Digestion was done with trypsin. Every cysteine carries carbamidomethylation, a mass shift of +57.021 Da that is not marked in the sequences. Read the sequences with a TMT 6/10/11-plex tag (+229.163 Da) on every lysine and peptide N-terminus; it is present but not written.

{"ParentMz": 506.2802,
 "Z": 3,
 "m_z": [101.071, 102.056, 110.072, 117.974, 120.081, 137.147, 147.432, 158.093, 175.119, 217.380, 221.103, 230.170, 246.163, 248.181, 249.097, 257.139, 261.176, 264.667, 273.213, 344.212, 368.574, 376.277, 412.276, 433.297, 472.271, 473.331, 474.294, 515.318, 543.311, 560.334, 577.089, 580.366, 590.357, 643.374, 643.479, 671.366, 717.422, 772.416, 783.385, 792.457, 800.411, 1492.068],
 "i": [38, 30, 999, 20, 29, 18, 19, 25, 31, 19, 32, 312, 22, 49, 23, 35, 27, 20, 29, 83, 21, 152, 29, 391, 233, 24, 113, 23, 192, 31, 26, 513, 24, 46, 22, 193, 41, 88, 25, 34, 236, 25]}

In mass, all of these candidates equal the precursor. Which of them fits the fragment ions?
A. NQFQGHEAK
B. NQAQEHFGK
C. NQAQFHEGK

B fits best.

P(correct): 99%
Labelled peaks: imm H 110.07, y3 580.37, y2 433.30, cleaved tag 230.17, b5 800.41, b2 472.27, b4 671.37, b3 543.31, y1 376.28, a5 772.42, b1 344.21, a4 643.37, y4 717.42, imm Q 101.07, imm E 102.06, imm F 120.08, b5-NH3 783.39, a3 515.32